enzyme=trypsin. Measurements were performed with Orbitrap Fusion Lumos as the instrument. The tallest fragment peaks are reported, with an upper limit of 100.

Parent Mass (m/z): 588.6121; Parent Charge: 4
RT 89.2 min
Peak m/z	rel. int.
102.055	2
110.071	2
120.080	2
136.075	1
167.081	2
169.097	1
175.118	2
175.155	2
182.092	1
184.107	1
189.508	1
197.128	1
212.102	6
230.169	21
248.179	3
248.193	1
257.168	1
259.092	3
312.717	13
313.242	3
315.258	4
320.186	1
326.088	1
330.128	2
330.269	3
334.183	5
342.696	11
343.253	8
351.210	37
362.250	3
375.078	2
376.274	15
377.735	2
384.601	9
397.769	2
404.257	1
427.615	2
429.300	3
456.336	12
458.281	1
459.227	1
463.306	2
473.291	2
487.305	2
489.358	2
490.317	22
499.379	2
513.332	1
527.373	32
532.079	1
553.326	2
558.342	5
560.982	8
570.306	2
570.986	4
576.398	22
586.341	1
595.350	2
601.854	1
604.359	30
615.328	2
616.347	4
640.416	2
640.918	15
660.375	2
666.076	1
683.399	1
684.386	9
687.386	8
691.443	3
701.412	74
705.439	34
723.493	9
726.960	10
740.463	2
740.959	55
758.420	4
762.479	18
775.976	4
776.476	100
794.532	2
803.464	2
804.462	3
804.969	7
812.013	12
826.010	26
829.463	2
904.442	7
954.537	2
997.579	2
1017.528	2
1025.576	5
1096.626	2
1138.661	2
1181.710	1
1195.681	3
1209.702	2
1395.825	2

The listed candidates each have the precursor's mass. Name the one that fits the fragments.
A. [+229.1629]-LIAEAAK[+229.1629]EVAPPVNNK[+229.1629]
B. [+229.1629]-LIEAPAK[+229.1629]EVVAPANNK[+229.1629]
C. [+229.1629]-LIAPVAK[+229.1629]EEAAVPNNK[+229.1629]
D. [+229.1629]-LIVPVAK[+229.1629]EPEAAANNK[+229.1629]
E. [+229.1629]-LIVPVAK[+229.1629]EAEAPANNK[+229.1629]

C, namely [+229.1629]-LIAPVAK[+229.1629]EEAAVPNNK[+229.1629]. In terms of matched b and y ions, the counts are 7 for A, 6 for B, 16 for C, 5 for D and 5 for E.

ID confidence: secure, 99%
Peak annotations: 376.274: y1; 490.317: y2; 604.359: y3; 701.412: y4; 351.210: y4^2; 343.253: b1; 456.336: b2; 527.373: b3; 723.493: b5; 794.532: b6; 576.398: b7^2; 640.918: b8^2; 705.439: b9^2; 740.959: b10^2; 776.476: b11^2; 826.010: b12^2; 473.291: y2-17; 683.399: y4-18; 684.386: y4-17; 342.696: y4-17^2; 315.258: a1; 499.379: a3; 169.097: internal AP; 184.107: internal PN-28; 197.128: internal PV; 212.102: internal PN; 259.092: internal EE; 330.128: internal EEA; 429.300: internal AK[+229.1629]; 487.305: internal K[+229.1629]E; 558.342: internal AK[+229.1629]E; 616.347: internal K[+229.1629]EE; 687.386: internal AK[+229.1629]EE; 102.055: imm E; 230.169: intact tag